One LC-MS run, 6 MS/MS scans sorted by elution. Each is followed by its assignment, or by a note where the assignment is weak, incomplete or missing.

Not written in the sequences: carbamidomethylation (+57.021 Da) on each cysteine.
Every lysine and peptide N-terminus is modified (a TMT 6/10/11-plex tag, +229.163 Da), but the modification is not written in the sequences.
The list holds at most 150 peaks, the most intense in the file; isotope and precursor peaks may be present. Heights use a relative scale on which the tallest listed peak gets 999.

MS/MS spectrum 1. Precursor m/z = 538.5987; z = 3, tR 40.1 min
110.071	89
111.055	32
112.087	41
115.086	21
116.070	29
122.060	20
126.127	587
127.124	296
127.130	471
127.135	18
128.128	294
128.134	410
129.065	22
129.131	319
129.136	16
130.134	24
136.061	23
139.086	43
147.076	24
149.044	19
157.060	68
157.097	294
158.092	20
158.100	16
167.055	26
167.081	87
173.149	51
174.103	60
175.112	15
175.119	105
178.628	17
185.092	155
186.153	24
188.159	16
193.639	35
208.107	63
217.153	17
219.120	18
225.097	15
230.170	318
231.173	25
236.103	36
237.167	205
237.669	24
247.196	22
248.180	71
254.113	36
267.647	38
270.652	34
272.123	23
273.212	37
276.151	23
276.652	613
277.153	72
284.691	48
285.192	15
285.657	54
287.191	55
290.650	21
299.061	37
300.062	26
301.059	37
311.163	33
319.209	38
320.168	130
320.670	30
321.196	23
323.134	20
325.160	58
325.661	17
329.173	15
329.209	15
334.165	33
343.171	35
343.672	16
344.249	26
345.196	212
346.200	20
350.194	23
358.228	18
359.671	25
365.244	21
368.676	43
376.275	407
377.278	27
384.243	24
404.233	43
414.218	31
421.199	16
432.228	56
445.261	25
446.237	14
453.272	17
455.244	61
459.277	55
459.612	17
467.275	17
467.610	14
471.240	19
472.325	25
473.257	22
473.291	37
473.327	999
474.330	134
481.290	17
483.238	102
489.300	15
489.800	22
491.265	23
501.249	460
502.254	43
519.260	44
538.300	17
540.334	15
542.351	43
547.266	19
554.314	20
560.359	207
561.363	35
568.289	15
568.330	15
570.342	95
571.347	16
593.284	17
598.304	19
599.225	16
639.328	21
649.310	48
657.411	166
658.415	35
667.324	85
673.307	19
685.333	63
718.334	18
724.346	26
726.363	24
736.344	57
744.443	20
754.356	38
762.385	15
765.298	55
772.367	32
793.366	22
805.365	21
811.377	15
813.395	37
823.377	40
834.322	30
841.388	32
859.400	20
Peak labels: 376.275 [y1] | 473.327 [y2] | 237.167 [y2(2+)] | 560.359 [y3] | 657.411 [y4] | 329.209 [y4(2+)] | 744.443 [y5] | 345.196 [b1] | 432.228 [b2] | 599.225 [b3] | 542.351 [y3-H2O] | 414.218 [b2-H2O] | 501.249 [b3-H3PO4] | 598.304 [b4-H3PO4] | 685.333 [b5-H3PO4] | 765.298 [b5-H2O] | 772.367 [b6-H3PO4] | 859.400 [b7-H3PO4] | 404.233 [a2] | 157.097 [PS-CO internal] | 167.081 [PS-H2O internal] | 185.092 [PS internal] | 254.113 [PSS-H2O internal] | 272.123 [PSS internal] | 230.170 [intact tag] | 126.127 [reporter] | 127.124 [reporter] | 127.130 [reporter] | 127.135 [reporter] | 128.128 [reporter] | 128.134 [reporter] | 129.131 [reporter] | 129.136 [reporter] | 130.134 [reporter] | 158.100 [PS-CO internal isotope] | 231.173 [intact tag isotope] | 237.669 [y2(2+) isotope] | 346.200 [b1 isotope] | 377.278 [y1 isotope] | 474.330 [y2 isotope] | 502.254 [b3-H3PO4 isotope] | 561.363 [y3 isotope] | 658.415 [y4 isotope]
Best match: DSS[Phospho]PSSSPSPK (60%) / DSSPS[Phospho]SSPSPK (30%)
Same sequence; the site is what is uncertain.

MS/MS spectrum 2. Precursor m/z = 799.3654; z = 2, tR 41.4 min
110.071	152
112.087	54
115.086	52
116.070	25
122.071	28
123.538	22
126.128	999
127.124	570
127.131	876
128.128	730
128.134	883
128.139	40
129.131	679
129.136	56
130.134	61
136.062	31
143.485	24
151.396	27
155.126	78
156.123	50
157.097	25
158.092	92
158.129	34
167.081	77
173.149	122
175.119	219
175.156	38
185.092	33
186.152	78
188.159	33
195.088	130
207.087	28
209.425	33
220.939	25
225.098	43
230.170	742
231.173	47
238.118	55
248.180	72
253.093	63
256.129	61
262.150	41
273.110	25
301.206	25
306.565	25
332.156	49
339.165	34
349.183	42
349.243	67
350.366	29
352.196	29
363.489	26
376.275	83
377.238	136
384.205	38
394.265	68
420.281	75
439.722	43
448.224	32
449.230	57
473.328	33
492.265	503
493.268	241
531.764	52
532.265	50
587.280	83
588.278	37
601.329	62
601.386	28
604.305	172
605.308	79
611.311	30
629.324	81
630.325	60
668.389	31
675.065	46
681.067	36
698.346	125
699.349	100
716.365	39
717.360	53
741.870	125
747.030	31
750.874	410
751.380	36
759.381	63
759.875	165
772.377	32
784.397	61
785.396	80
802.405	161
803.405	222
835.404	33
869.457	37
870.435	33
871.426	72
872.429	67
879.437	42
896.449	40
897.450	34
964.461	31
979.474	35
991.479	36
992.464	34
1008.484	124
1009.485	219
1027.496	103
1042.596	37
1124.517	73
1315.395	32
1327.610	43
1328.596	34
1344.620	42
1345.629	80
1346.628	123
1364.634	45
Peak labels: 175.119 [y1] | 262.150 [y2] | 349.183 [y3] | 604.305 [y6] | 802.405 [y8] | 377.238 [b1] | 492.265 [b2] | 629.324 [b3] | 158.092 [y1-NH3] | 332.156 [y3-NH3] | 587.280 [y6-NH3] | 784.397 [y8-H2O] | 871.426 [y9-H3PO4] | 1008.484 [y10-H3PO4] | 611.311 [b3-H2O] | 698.346 [b4-H3PO4] | 896.449 [b6-H3PO4] | 349.243 [a1] | 601.329 [a3] | 238.118 [PSA-H2O internal] | 256.129 [PSA internal] | 110.071 [immonium H] | 112.087 [immonium R-NH3] | 230.170 [intact tag] | 126.128 [reporter] | 127.124 [reporter] | 127.131 [reporter] | 128.128 [reporter] | 128.134 [reporter] | 128.139 [reporter] | 129.131 [reporter] | 129.136 [reporter] | 130.134 [reporter] | 231.173 [intact tag isotope] | 493.268 [b2 isotope] | 588.278 [y6-NH3 isotope] | 605.308 [y6 isotope] | 630.325 [b3 isotope] | 699.349 [b4-H3PO4 isotope] | 872.429 [y9-H3PO4 isotope] | 897.450 [b6-H3PO4 isotope]
Best match: FDHS[Phospho]PTPSASSR (95%)

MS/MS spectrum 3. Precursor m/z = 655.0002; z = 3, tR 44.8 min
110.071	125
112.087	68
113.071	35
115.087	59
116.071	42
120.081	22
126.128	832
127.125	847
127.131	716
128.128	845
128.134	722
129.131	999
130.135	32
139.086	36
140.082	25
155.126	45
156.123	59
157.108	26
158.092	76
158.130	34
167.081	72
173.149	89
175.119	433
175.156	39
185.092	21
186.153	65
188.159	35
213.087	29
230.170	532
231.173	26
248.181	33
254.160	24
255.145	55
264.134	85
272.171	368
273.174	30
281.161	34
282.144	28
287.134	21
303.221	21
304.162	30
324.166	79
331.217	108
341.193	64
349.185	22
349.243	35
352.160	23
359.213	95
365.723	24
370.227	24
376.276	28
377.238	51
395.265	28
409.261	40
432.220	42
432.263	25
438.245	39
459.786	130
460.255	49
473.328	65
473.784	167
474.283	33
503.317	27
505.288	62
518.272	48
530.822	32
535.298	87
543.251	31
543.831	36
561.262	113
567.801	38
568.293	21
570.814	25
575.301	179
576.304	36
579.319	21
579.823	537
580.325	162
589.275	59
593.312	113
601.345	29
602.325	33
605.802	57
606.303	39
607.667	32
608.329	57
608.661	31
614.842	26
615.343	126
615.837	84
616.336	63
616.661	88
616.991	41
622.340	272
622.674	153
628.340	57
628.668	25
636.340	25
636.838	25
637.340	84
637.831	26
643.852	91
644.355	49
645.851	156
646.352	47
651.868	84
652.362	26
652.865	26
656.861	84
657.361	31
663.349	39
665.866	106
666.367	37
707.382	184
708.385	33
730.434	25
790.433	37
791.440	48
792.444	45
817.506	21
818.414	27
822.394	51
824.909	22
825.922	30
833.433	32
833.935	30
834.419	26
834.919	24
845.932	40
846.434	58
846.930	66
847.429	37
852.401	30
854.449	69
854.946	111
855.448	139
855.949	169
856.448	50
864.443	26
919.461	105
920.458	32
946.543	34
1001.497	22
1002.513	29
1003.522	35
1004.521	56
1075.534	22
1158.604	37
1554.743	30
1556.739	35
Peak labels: 175.119 [y1] | 272.171 [y2] | 331.217 [b1] | 409.261 [b3(2+)] | 473.784 [b4(2+)] | 579.823 [b6(2+)] | 615.343 [b7(2+)] | 665.866 [b8(2+)] | 157.108 [y1-H2O] | 158.092 [y1-NH3] | 254.160 [y2-H2O] | 255.145 [y2-NH3] | 341.193 [y3-H3PO4] | 438.245 [y4-H3PO4] | 535.298 [y5-H3PO4] | 636.340 [y6-H3PO4] | 707.382 [y7-H3PO4] | 919.461 [y9-H3PO4] | 570.814 [b6-H2O(2+)] | 656.861 [b8-H2O(2+)] | 303.221 [a1] | 432.263 [a2] | 622.340 [parent-H3PO4(3+)] | 112.087 [immonium R-NH3] | 230.170 [intact tag] | 126.128 [reporter] | 127.125 [reporter] | 127.131 [reporter] | 128.128 [reporter] | 128.134 [reporter] | 129.131 [reporter] | 130.135 [reporter] | 231.173 [intact tag isotope] | 273.174 [y2 isotope] | 474.283 [b4(2+) isotope] | 580.325 [b6(2+) isotope] | 622.674 [parent-H3PO4(3+) isotope] | 657.361 [b8-H2O(2+) isotope] | 666.367 [b8(2+) isotope] | 708.385 [y7-H3PO4 isotope] | 920.458 [y9-H3PO4 isotope]
Best match: TEKEPDATPPS[Phospho]PR (98%)

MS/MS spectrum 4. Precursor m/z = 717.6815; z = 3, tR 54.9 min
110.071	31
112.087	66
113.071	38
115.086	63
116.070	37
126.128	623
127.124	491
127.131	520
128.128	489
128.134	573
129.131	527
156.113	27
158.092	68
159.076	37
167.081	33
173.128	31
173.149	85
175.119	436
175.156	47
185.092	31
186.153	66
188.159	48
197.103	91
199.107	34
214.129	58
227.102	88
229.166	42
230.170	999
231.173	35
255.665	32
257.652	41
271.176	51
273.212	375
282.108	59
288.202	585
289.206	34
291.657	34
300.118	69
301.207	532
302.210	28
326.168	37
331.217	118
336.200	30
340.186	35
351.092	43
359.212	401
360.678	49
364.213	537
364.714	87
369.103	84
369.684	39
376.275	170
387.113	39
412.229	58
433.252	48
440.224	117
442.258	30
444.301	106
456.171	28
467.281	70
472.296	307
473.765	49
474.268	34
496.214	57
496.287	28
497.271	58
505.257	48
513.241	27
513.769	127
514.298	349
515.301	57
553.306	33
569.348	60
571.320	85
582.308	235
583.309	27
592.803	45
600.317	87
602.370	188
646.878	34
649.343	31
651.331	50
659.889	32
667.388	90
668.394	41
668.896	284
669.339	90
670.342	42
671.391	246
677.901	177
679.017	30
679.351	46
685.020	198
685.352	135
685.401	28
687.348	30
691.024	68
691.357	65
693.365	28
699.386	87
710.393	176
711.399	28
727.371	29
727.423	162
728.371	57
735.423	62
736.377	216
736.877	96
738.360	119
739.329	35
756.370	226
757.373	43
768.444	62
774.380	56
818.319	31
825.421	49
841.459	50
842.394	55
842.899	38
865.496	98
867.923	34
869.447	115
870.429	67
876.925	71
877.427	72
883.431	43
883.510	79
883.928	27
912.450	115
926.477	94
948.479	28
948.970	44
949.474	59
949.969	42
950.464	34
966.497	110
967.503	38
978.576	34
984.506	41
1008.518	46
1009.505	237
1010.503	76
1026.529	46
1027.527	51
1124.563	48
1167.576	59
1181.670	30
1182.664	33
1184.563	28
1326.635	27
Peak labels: 175.119 [y1] | 288.202 [y2] | 514.298 [y4] | 257.652 [y4(2+)] | 727.423 [y6] | 364.213 [y6(2+)] | 1026.529 [y9] | 513.769 [y9(2+)] | 592.803 [y11(2+)] | 649.343 [y12(2+)] | 736.377 [y14(2+)] | 301.207 [b1] | 158.092 [y1-NH3] | 271.176 [y2-NH3] | 496.287 [y4-H2O] | 497.271 [y4-NH3] | 710.393 [y6-NH3] | 825.421 [y7-NH3] | 912.450 [y8-NH3] | 1008.518 [y9-H2O] | 1009.505 [y9-NH3] | 505.257 [y9-NH3(2+)] | 1167.576 [y11-NH3] | 727.371 [y14-H2O(2+)] | 876.925 [y17-H3PO4(2+)] | 467.281 [b3-H3PO4] | 582.308 [b4-H3PO4] | 669.339 [b5-H3PO4] | 756.370 [b6-H3PO4] | 869.447 [b7-H3PO4] | 926.477 [b8-H3PO4] | 1027.527 [b9-H3PO4] | 1326.635 [b12-H3PO4] | 883.431 [b16-H3PO4(2+)] | 273.212 [a1] | 685.020 [parent-H3PO4(3+)] | 159.076 [GT internal] | 167.081 [PS-H2O internal] | 185.092 [PS internal] | 199.107 [TP internal] | 214.129 [GR internal] | 227.102 [PE internal] | 282.108 [PSD-H2O internal] | 300.118 [PSD internal] | 340.186 [PEL internal] | 440.224 [GRPE internal] | 513.241 [PSDGR internal] | 112.087 [immonium R-NH3] | 230.170 [intact tag] | 126.128 [reporter] | 127.124 [reporter] | 127.131 [reporter] | 128.128 [reporter] | 128.134 [reporter] | 129.131 [reporter] | 231.173 [intact tag isotope] | 289.206 [y2 isotope] | 302.210 [b1 isotope] | 364.714 [y6(2+) isotope] | 515.301 [y4 isotope] | 583.309 [b4-H3PO4 isotope] | 670.342 [b5-H3PO4 isotope] | 685.352 [parent-H3PO4(3+) isotope] | 711.399 [y6-NH3 isotope] | 736.877 [y14(2+) isotope] | 757.373 [b6-H3PO4 isotope] | 877.427 [y17-H3PO4(2+) isotope] | 883.928 [b16-H3PO4(2+) isotope] | 1010.503 [y9-NH3 isotope]
Best match: APS[Phospho]DSSLGTPSDGRPELR (80%) / APSDS[Phospho]SLGTPSDGRPELR (15%) / APSDSS[Phospho]LGTPSDGRPELR (5%)
Same sequence; the site is what is uncertain.

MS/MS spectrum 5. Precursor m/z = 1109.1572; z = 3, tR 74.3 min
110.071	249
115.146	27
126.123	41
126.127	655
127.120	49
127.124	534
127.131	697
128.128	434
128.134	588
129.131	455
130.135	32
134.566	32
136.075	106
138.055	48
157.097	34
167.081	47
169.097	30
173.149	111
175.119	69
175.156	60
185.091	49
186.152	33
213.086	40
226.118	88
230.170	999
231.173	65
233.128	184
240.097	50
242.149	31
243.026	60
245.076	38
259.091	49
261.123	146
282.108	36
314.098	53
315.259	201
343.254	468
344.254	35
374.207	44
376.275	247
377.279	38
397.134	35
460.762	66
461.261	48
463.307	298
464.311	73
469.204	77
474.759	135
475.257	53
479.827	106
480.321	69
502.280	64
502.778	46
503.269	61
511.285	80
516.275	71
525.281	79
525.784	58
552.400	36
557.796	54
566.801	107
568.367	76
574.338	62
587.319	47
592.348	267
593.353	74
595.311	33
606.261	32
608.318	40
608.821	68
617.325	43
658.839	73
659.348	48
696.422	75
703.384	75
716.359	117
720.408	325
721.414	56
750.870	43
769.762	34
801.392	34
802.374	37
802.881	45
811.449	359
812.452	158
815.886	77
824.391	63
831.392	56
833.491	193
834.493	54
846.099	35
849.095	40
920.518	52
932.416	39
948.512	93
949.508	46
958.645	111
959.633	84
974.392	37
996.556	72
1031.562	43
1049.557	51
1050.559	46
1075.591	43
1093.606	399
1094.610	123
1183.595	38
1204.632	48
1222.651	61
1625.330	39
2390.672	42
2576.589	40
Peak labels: 376.275 [y1] | 463.307 [y2] | 592.348 [y3] | 720.408 [y4] | 833.491 [y5] | 996.556 [y6] | 1093.606 [y7] | 1222.651 [y8] | 343.254 [b1] | 568.367 [b3] | 696.422 [b4] | 811.449 [b5] | 948.512 [b6] | 474.759 [b6(2+)] | 1049.557 [b7] | 525.281 [b7(2+)] | 574.338 [y3-H2O] | 703.384 [y4-NH3] | 1075.591 [y7-H2O] | 1204.632 [y8-H2O] | 516.275 [b7-H2O(2+)] | 566.801 [b8-H3PO4(2+)] | 617.325 [b9-H3PO4(2+)] | 315.259 [a1] | 920.518 [a6] | 226.118 [PQ internal] | 233.128 [PY-CO internal] | 242.149 [LQ internal] | 259.091 [EE internal] | 261.123 [PY internal] | 374.207 [PYL internal] | 469.204 [PQQD internal] | 606.261 [PQQDH internal] | 110.071 [immonium H] | 136.075 [immonium Y] | 230.170 [intact tag] | 126.123 [reporter] | 126.127 [reporter] | 127.120 [reporter] | 127.124 [reporter] | 127.131 [reporter] | 128.128 [reporter] | 128.134 [reporter] | 129.131 [reporter] | 130.135 [reporter] | 231.173 [intact tag isotope] | 344.254 [b1 isotope] | 377.279 [y1 isotope] | 464.311 [y2 isotope] | 475.257 [b6(2+) isotope] | 525.784 [b7(2+) isotope] | 593.353 [y3 isotope] | 721.414 [y4 isotope] | 812.452 [b5 isotope] | 834.493 [y5 isotope] | 949.508 [b6 isotope] | 1050.559 [b7 isotope] | 1094.610 [y7 isotope]
Best match: LPQQDHTT[Phospho]TTDS[Phospho]EMEEPYLQESK (55%) / LPQQDHTT[Phospho]TT[Phospho]DSEMEEPYLQESK (25%) / LPQQDHTTT[Phospho]TDS[Phospho]EMEEPYLQESK (5%)
Same sequence; the site is what is uncertain.

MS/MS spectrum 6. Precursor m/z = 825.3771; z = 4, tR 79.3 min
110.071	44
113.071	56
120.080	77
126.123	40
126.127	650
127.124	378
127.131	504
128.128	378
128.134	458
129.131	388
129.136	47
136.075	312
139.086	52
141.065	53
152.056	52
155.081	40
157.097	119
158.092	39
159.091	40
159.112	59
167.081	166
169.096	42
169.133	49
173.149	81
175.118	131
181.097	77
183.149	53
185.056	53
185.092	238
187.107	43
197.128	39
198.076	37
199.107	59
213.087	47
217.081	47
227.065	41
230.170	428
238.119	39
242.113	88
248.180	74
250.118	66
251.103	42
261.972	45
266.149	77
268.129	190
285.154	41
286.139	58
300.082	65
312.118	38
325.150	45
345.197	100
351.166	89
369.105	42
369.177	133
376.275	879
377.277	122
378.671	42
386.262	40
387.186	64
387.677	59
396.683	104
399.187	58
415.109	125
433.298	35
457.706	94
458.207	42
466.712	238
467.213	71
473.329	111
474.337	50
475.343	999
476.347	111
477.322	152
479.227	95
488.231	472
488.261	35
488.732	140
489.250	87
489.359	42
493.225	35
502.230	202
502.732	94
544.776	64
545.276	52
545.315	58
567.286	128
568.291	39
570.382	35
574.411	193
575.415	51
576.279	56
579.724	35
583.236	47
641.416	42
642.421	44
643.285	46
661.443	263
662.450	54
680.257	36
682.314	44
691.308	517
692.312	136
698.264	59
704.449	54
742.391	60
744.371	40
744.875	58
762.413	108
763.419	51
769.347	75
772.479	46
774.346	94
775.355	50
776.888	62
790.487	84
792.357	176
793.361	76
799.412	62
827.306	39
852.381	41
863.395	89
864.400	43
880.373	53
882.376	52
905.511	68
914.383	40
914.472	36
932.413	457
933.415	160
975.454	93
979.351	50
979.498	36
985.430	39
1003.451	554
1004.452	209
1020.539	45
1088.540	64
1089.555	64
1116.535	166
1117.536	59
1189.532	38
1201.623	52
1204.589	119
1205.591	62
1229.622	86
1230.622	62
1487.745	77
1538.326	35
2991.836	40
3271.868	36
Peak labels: 376.275 [y1] | 475.343 [y2] | 574.411 [y3] | 661.443 [y4] | 790.487 [y5] | 905.511 [y6] | 1020.539 [y7] | 345.197 [b1] | 489.250 [b3] | 576.279 [b4] | 691.308 [b5] | 792.357 [b6] | 863.395 [b7] | 772.479 [y5-H2O] | 1204.589 [y9-H3PO4] | 1487.745 [y12-H3PO4] | 744.371 [y12-H3PO4(2+)] | 774.346 [b6-H2O] | 932.413 [b8-H3PO4] | 1003.451 [b9-H3PO4] | 1116.535 [b10-H3PO4] | 1229.622 [b11-H3PO4] | 157.097 [PS-CO internal] | 159.112 [SV-CO internal] | 167.081 [PS-H2O internal] | 169.096 [SV-H2O internal] | 181.097 [TP-H2O internal] | 185.092 [PS internal] | 187.107 [SV internal] | 199.107 [TP internal] | 217.081 [DT internal] | 268.129 [PST-H2O internal] | 286.139 [PST internal] | 387.186 [PSTT internal] | 399.187 [PSVD internal] | 230.170 [intact tag] | 126.123 [reporter] | 126.127 [reporter] | 127.124 [reporter] | 127.131 [reporter] | 128.128 [reporter] | 128.134 [reporter] | 129.131 [reporter] | 129.136 [reporter] | 377.277 [y1 isotope] | 476.347 [y2 isotope] | 575.415 [y3 isotope] | 662.450 [y4 isotope] | 692.312 [b5 isotope] | 744.875 [y12-H3PO4(2+) isotope] | 775.355 [b6-H2O isotope] | 793.361 [b6 isotope] | 864.400 [b7 isotope] | 933.415 [b8-H3PO4 isotope] | 1004.452 [b9-H3PO4 isotope] | 1117.536 [b10-H3PO4 isotope] | 1205.591 [y9-H3PO4 isotope] | 1230.622 [b11-H3PO4 isotope]
Best match: DSGSDTAS[Phospho]AIIPSTTPSVDS[Phospho]DDESVVK (40%) / DSGSDTAS[Phospho]AIIPSTTPS[Phospho]VDSDDESVVK (35%) / DSGSDTAS[Phospho]AIIPSTT[Phospho]PSVDSDDESVVK (10%) / DSGSDTAS[Phospho]AIIPS[Phospho]TTPSVDSDDESVVK (5%)
Same sequence; the site is what is uncertain.

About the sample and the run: Source organism: Homo sapiens. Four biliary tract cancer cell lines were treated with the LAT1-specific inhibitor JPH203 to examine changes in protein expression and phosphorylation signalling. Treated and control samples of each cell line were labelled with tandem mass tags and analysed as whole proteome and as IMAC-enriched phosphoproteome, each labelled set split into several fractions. Experimental condition: strain: HuCCT1; material: biliary tract cancer cells; extract: IMAC phosphopeptide enrichment. Digested with trypsin. Data acquired on Q Exactive.